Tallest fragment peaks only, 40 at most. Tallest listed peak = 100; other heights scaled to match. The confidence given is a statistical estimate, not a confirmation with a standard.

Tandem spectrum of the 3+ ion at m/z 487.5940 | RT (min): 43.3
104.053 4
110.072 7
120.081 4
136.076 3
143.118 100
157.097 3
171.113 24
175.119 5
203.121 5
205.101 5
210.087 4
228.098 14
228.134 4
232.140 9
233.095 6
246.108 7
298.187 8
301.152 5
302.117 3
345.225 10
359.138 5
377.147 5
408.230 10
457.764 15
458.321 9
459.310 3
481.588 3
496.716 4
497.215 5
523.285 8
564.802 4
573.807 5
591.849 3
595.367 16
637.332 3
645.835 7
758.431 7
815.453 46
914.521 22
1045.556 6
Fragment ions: y1 (175.119); y2 (232.140); y3 (345.225); y5 (595.367); y5²⁺ (298.187); y6 (758.431); y7 (815.453); y7²⁺ (408.230); y8 (914.521); y8²⁺ (457.764); y9 (1045.556); y9²⁺ (523.285); y10²⁺ (573.807); y12²⁺ (645.835); b2 (171.113); b3 (228.134); y10-H2O²⁺ (564.802); a2 (143.118); prec-H2O³⁺ (481.588); int VG (157.097); int TM-CO (205.101); int GST-H2O (228.098); int TM (233.095); int GST (246.108); int GSTM (377.147); Imm-M (104.053); Imm-H (110.072); Imm-Y (136.076)
Peptide: GLGSTMVGYHLIGR (prob. 99%)
Calculated mass: 1459.7606 Da | Matched intensity: 88% | Taxon: Frankia alni

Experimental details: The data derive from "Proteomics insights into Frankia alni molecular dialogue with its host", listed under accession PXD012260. Sampled organism(s): Frankia alni ACN14a. Recorded for this sample: strain: ACN14a. Proteins were subjected to digestion with trypsin. The instrument in this experiment was Q Exactive.